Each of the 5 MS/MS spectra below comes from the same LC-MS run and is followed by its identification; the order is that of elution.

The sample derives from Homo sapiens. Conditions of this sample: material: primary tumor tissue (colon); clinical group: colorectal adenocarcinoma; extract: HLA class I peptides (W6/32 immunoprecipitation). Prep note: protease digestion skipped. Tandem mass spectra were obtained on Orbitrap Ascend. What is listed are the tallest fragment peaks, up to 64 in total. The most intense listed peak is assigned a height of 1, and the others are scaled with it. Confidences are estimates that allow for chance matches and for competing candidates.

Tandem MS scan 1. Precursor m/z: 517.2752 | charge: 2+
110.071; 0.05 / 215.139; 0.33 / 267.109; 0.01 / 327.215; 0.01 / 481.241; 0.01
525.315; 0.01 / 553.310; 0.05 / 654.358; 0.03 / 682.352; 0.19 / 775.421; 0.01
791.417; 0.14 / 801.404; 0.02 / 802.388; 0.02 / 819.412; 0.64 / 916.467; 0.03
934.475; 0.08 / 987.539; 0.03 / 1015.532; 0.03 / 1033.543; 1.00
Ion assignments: [(215.14, "y2"), (481.24, "y4"), (327.22, "b3"), (553.31, "b5"), (682.35, "b6"), (819.41, "b7"), (916.47, "b8"), (801.40, "b7-H2O"), (802.39, "b7-NH3"), (525.32, "a5"), (654.36, "a6"), (791.42, "a7"), (1033.54, "precursor"), (267.11, "internal-EH"), (110.07, "Imm-H")]
Sequence: RVAPEEHPV
How sure: 0.99
Modified residues: none
Error: +0.6 ppm
Backbone bonds with an ion: 5 of 8
Residues whose order the peaks leave open: R1-A3, P4-E5

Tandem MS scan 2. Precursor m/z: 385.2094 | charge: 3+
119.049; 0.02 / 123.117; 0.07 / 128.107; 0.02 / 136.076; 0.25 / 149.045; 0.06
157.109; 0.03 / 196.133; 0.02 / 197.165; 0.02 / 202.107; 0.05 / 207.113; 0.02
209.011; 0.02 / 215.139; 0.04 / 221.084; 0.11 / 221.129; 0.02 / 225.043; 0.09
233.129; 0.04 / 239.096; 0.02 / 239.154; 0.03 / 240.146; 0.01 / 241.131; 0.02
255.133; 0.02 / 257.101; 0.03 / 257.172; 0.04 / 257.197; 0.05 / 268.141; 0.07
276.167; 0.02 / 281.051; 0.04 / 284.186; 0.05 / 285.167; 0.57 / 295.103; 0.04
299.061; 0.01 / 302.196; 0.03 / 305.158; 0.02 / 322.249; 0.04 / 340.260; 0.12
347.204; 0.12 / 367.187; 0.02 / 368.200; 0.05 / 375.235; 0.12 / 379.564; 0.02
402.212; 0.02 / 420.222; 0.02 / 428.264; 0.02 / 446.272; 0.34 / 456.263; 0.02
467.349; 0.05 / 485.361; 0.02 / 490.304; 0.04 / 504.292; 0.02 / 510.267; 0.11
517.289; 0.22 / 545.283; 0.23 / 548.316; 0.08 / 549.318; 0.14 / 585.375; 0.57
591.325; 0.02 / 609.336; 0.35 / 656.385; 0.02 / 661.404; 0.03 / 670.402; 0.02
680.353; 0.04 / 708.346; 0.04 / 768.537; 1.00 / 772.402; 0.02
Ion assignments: [(375.24, "y3"), (446.27, "y4"), (609.34, "y5"), (772.40, "y6"), (285.17, "b2"), (545.28, "b4"), (708.35, "b5"), (428.26, "y4-H2O"), (591.33, "y5-H2O"), (268.14, "b2-NH3"), (257.17, "a2"), (517.29, "a4"), (680.35, "a5"), (136.08, "Imm-Y")]
Sequence: RQPYYATRV
How sure: 0.99
Modified residues: none
Error: +2.1 ppm
Backbone bonds with an ion: 5 of 8
Residues whose order the peaks leave open: R1-Q2, T7-V9

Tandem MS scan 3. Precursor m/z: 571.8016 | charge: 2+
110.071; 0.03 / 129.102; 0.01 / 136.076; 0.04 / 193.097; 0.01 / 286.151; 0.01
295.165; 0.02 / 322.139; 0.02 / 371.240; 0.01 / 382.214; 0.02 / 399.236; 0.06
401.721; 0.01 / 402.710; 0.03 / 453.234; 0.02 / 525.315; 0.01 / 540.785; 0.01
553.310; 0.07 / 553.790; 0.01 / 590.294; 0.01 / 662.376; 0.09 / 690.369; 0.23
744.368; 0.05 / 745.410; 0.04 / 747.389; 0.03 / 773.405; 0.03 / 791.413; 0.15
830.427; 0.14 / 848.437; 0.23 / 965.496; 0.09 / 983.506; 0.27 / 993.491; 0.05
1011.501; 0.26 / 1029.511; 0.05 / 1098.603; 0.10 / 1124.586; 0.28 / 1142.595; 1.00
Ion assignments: [(295.17, "y2"), (453.23, "y4"), (590.29, "y5"), (744.37, "y7"), (286.15, "b2"), (399.24, "b3"), (553.31, "b5"), (690.37, "b6"), (791.41, "b7"), (848.44, "b8"), (1011.50, "b9"), (773.41, "b7-H2O"), (830.43, "b8-H2O"), (993.49, "b9-H2O"), (371.24, "a3"), (525.32, "a5"), (662.38, "a6"), (983.51, "a9"), (1142.60, "precursor"), (322.14, "internal-TGY"), (110.07, "Imm-H"), (136.08, "Imm-Y")]
Sequence: RELPGHTGYL
How sure: 0.99
Modified residues: none
Error: +0.6 ppm
Backbone bonds with an ion: 7 of 9
Residues whose order the peaks leave open: R1-E2, P4-G5

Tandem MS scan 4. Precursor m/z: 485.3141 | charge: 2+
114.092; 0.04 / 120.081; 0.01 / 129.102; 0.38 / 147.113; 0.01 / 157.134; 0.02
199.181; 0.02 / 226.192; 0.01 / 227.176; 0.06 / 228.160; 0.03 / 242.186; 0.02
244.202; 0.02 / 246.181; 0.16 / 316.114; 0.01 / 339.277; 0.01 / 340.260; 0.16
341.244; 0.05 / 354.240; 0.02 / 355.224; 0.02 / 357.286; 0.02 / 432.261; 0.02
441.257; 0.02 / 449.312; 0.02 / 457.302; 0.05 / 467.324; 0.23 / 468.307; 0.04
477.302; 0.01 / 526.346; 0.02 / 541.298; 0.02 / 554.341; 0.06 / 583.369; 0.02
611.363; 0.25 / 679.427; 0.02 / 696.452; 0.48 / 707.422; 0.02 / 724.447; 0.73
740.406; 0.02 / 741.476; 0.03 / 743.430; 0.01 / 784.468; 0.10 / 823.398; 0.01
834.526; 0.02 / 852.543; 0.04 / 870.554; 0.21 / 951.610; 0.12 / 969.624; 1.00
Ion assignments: [(246.18, "y2"), (441.26, "b4"), (554.34, "b5"), (611.36, "b6"), (724.45, "b7"), (852.54, "b8"), (707.42, "b7-NH3"), (834.53, "b8-H2O"), (526.35, "a5"), (583.37, "a6"), (696.45, "a7"), (969.62, "precursor")]
Sequence: RQGVLGIKV
How sure: 0.99
Modified residues: none
Error: +0.6 ppm
Backbone bonds with an ion: 5 of 8
Residues whose order the peaks leave open: R1-V4

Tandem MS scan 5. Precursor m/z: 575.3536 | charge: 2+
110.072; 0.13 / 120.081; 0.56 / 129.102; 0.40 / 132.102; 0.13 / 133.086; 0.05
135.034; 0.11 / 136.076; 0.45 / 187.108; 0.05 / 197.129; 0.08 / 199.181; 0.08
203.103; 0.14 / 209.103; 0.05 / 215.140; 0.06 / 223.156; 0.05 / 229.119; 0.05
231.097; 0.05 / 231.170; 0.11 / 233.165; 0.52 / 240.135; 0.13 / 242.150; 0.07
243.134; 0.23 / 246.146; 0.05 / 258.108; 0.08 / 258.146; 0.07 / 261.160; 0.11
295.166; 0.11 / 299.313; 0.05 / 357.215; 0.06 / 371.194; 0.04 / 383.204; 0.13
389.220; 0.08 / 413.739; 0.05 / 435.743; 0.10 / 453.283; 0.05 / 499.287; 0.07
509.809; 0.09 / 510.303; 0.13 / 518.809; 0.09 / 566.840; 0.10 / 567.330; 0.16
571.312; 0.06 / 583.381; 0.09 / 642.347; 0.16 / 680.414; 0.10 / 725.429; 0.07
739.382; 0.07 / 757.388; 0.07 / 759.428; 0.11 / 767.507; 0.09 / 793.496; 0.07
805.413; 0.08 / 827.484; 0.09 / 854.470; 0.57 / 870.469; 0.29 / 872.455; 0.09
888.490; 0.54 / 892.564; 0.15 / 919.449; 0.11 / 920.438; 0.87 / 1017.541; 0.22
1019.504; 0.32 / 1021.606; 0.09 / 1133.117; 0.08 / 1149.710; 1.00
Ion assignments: [(132.10, "y1"), (246.15, "y2"), (383.20, "y3"), (567.33, "y5"), (680.41, "y6"), (793.50, "y7"), (892.56, "y8"), (1021.61, "y9"), (258.15, "b2"), (357.22, "b3"), (583.38, "b5"), (767.51, "b7"), (509.81, "b9 2+"), (229.12, "y2-NH3"), (240.14, "b2-H2O"), (566.84, "precursor-NH3 2+"), (1149.71, "precursor"), (110.07, "Imm-H")]
Sequence: KEVLLLAHNL
How sure: 0.99
Modified residues: none
Error: +0.8 ppm
Backbone bonds with an ion: 8 of 9
Residues whose order the peaks leave open: L6-A7